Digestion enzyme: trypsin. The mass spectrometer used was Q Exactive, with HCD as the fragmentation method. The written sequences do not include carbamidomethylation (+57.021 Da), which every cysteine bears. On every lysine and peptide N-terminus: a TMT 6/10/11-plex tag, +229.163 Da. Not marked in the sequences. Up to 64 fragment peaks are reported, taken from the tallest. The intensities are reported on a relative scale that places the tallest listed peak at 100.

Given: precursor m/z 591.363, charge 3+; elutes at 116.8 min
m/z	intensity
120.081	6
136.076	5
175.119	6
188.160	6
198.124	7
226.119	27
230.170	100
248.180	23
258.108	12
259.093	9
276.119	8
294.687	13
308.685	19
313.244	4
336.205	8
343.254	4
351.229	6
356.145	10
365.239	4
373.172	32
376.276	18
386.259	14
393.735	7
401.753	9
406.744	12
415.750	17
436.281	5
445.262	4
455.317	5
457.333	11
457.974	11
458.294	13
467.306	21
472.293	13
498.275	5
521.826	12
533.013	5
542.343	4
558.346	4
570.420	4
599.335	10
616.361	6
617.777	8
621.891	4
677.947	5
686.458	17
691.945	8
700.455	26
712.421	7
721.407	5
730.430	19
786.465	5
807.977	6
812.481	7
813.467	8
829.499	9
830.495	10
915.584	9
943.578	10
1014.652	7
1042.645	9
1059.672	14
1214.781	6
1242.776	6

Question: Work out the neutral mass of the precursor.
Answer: 1771.067 Da, i.e. (m/z − 1.00728) × 3.

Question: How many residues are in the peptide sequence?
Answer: 11 amino acid residues.

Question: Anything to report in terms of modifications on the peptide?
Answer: Nope.

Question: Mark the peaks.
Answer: 276.119 y_2 +QE, 373.172 y_3 +P, 730.430 y_4 +K, 829.499 y_5 +V, 616.361 b_3 +RTE, 308.685 b_3^2+, 830.495 b_5 +IT, 415.750 b_5^2+, 943.578 b_6 +I, 472.293 b_6^2+, 1042.645 b_7 +V, 521.826 b_7^2+, 700.455 b_8^2+ +K, 258.108 y_2-H2O, 259.093 y_2-NH3, 356.145 y_3-NH3, 599.335 b_3-NH3, 712.421 b_4-NH3, 812.481 b_5-H2O, 813.467 b_5-NH3, 406.744 b_5-H2O^2+, 691.945 b_8-NH3^2+, 915.584 a_6, 1014.652 a_7, 570.420 int. IVK, 230.170 tag ion

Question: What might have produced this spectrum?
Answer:
1. RTEITIVKPQE [high]